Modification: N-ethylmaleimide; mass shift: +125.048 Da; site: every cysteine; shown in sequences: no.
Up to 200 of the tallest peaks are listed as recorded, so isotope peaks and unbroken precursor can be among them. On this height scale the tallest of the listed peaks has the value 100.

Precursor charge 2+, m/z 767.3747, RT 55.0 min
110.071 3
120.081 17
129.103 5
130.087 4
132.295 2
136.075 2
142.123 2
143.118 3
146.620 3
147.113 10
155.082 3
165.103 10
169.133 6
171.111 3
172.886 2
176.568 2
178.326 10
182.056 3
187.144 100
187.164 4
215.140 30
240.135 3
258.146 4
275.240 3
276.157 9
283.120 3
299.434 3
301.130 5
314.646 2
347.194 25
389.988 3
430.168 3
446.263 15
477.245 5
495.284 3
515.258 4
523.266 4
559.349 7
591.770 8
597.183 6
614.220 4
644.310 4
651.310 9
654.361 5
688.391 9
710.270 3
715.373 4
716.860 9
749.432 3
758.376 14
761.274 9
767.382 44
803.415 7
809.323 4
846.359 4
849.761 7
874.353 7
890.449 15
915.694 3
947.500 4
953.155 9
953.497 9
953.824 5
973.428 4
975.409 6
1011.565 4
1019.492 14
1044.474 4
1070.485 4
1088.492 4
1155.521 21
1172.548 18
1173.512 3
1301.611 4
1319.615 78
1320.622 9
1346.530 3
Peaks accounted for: 147.113 is y1 +K | 276.157 is y2 +E | 347.194 is y3 +A | 446.263 is y4 +V | 559.349 is y5 +L | 688.391 is y6 +E | 803.415 is y7 +D | 890.449 is y8 +S | 1019.492 is y9 +E | 1172.548 is y10 +H(+15.99) | 1319.615 is y11 +F | 716.860 is y12(2+) +I | 215.140 is b2 +TI | 515.258 is b4 +FH(+15.99) | 644.310 is b5 +E | 846.359 is b7 +SD | 975.409 is b8 +E | 1088.492 is b9 +L | 129.103 is y1-H2O | 130.087 is y1-NH3 | 258.146 is y2-H2O | 1155.521 is y10-NH3 | 1301.611 is y11-H2O | 651.310 is y11-H2O(2+) | 1070.485 is b9-H2O | 187.144 is a2 | 758.376 is parent-H2O(2+) | 767.382 is parent(2+) | 143.118 is int. VA-CO | 171.111 is int. VA | 301.130 is int. FH(+15.99) | 110.071 is imm(H) | 120.081 is imm(F) | 1320.622 is y11 13C
Top hit: TIFH(+15.99)ESDELVAEK (strong, 90%)
Modifications: oxidation on H4
Mass error: -0.7 ppm
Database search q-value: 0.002
Precursor neutral mass: 1532.735 Da
Order not fixed by the main ion series: none

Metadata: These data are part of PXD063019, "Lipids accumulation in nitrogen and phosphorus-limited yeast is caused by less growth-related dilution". The study's record names Yarrowia lipolytica and Rhodotorula toruloides. The digestion used trypsin. MS2 fragmentation method: HCD.